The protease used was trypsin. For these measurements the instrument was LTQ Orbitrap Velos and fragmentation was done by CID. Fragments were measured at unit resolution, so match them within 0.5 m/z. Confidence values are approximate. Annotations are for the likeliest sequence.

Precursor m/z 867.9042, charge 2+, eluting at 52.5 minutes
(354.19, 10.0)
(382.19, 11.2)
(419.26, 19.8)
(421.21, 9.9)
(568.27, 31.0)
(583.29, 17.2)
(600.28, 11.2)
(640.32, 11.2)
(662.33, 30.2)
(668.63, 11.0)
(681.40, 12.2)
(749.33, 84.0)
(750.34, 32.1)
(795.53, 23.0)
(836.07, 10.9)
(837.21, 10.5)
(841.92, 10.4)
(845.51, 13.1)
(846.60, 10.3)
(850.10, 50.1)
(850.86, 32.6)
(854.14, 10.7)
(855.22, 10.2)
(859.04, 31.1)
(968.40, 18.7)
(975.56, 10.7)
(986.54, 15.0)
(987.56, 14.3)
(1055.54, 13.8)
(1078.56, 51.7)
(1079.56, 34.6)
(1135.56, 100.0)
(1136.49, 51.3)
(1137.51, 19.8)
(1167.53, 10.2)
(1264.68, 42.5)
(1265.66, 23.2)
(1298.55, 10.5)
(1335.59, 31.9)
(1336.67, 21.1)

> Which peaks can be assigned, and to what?
y3	421.21
y4	568.27
y5	681.40
y6	795.53
y9	1078.56
y10	1135.56
y11	1264.68
y12	1335.59
y12^2	668.63
b6	600.28
b12	1167.53
b4-H2O	382.19
b6-NH3	583.29
b7-NH3	640.32
precursor-H2O^2	859.04
y9 iso1	1079.56
y10 iso1	1136.49
y11 iso1	1265.66
y12 iso1	1336.67

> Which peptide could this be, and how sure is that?
EGNVAEGPGENIFM(+15.99)VR (confidence 0.90)

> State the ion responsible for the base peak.
m/z 1135.56, ion y10, the last 10 residues (GPGENIFMVR), charge 1+.

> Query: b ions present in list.
b6 and b12.

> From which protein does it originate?
Branched-chain-amino-acid aminotransferase (ilvE, A0A6C0URC7), residues 190 to 205.